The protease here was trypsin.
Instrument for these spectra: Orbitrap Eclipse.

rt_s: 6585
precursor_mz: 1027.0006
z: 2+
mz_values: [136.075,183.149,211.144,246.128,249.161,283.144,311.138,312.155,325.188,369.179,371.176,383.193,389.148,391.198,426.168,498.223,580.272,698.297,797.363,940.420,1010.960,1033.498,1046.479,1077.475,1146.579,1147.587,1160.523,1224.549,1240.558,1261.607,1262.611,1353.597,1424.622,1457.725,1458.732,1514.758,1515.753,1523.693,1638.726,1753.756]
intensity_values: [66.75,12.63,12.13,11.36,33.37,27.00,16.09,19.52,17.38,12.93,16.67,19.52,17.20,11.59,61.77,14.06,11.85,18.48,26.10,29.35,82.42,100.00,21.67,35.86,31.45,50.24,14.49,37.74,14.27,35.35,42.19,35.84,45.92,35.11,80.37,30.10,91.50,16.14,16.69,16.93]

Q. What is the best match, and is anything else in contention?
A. YFDLGPVDLPQVEEEFR, firm, 99%

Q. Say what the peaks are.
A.
imm. Y: 136.075
a2: 283.144
b2: 311.138
internal PVD: 312.155
internal PQV: 325.188
internal GPVD: 369.179
internal DLGP: 383.193
b3: 426.168
y4: 580.272
y8: 1033.498
y9: 1146.579
y10: 1261.607
y10+i: 1262.611
y12: 1457.725
y13: 1514.758

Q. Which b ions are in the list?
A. b2 and b3.

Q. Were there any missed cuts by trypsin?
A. None present.